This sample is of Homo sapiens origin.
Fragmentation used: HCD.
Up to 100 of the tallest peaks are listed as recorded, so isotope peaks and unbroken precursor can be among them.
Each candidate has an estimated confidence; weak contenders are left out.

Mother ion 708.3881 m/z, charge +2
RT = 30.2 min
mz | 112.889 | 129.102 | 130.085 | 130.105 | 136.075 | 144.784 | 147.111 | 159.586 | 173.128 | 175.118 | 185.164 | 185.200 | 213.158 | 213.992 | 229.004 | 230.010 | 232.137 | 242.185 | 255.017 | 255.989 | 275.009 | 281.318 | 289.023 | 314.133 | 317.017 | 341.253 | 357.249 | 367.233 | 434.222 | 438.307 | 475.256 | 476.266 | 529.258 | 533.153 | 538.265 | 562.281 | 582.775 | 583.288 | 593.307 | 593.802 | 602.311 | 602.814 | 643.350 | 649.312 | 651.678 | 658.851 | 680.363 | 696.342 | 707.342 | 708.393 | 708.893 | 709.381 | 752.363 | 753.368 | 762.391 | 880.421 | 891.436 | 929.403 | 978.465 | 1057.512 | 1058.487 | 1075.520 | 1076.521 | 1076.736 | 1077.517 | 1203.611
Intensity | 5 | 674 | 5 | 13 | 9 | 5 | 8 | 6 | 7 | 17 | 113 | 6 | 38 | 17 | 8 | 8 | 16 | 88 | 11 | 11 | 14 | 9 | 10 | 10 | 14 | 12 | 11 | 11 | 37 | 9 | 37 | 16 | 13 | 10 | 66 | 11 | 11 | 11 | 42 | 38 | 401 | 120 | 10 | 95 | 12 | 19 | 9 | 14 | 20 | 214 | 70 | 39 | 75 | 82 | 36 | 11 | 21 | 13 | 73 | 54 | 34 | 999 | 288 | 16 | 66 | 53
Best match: VLKPSEISQGTEK
Posterior probability: 99%
Calculated monoisotopic mass: 1414.7668 Da | Mass error: -3.6 ppm | Protein's organism: Homo sapiens | Neutral mass: 1414.762 Da
What each peak is:
- 147.111: y1
- 434.222: y4
- 562.281: y5
- 649.312: y6
- 762.391: y7
- 891.436: y8
- 978.465: y9
- 1075.520: y10
- 538.265: y10^2
- 1203.611: y11
- 602.311: y11^2
- 658.851: y12^2
- 213.158: b2
- 341.253: b3
- 438.307: b4
- 129.102: y1-18
- 130.085: y1-17
- 1057.512: y10-18
- 1058.487: y10-17
- 529.258: y10-18^2
- 593.307: y11-18^2
- 185.164: a2
- 242.185: LK internal
- 314.133: PSE internal
- 130.105: y1-18+i
- 602.814: y11^2+i
- 1076.521: y10+i
- 1077.517: y10+2i